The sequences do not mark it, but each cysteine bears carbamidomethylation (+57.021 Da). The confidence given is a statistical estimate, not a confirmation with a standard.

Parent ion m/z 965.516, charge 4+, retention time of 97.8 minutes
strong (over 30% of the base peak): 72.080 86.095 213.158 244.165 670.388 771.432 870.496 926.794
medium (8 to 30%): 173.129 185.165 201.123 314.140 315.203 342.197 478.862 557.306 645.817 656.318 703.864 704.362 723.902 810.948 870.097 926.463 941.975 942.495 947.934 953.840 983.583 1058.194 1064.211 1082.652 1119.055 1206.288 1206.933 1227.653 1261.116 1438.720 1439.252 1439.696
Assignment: LVEVEGSHTIQNVYDSLDVHVGQSVAVLVTLNQAPK
Confidence in the match: 0.90
Other possibilities: none
Intensity explained: 62%
Protein: L-ascorbate oxidase-like protein (L484_013221, W9SSL4)
Protein positions: 238-273
Measured neutral mass: 3858.035 Da
Residues whose order the peaks leave open: L1-V2, V4-V13, Y14-A26, N32-Q33, P35-K36
Matched peaks: y2 244.165; y3 315.203; y5 557.306; y6 670.388; y7 771.432; y8 870.496; y9 983.583; y10 1082.652; b2 213.158; b3 342.197; b13^2 703.864; b26^3 926.463; b27^2 1438.720; b12-NH3^2 645.817; a2 185.165; int. SL-CO 173.129; int. SL 201.123; imm. V 72.080; imm. L/I 86.095

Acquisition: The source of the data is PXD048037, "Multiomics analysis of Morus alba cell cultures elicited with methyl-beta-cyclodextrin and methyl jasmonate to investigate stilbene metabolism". Species of origin: Morus alba. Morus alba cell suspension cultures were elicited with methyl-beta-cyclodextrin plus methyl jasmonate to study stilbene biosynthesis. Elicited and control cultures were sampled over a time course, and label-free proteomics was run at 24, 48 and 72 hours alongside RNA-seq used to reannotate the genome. Sample conditions: material: suspension culture cells; extract: total protein, phenol extraction, tryptic digest; time: 48 h. Proteolysis was carried out with trypsin. Data were collected with CID fragmentation on 6550 iFunnel Q-TOF LC/MS.